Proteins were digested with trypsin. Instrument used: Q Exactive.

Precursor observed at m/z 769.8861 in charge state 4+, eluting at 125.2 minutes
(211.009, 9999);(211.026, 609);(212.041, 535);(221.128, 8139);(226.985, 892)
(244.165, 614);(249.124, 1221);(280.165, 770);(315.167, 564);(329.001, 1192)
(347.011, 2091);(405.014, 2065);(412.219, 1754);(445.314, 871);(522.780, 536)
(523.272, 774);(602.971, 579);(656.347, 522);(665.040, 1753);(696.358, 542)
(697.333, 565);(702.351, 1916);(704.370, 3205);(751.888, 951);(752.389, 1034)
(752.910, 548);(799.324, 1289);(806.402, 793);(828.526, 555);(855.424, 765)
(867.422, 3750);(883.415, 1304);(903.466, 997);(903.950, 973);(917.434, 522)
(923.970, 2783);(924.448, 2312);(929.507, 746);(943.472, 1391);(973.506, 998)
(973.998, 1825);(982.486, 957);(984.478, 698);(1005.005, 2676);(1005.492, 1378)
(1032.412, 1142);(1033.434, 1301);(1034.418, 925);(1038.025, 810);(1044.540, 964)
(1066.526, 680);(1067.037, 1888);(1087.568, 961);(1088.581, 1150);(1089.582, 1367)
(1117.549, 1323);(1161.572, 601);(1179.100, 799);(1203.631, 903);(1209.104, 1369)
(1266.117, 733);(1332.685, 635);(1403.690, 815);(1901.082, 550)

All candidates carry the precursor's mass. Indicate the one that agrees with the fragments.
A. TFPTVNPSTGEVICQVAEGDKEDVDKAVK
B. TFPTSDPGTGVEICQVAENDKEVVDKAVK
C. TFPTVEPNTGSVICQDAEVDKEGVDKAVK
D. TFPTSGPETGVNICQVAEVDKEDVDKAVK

Choice A (TFPTVNPSTGEVICQVAEGDKEDVDKAVK).

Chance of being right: 99%
Labelled peaks: 221.128 is a2+; 249.124 is b2+; 315.167 is internal-TVN; 412.219 is internal-PTVN; 445.314 is y4+; 702.351 is y13++; 751.888 is y14++; 752.389 is y14++ iso1; 806.402 is y23+++; 867.422 is y16++; 903.466 is y8+; 923.970 is y17++; 943.472 is y27+++; 973.506 is y18++; 984.478 is b10-H2O+; 1038.025 is y19++; 1066.526 is y20++; 1203.631 is y11+; 1209.104 is y23++; 1266.117 is y24++; 1332.685 is y12+; 1403.690 is y13+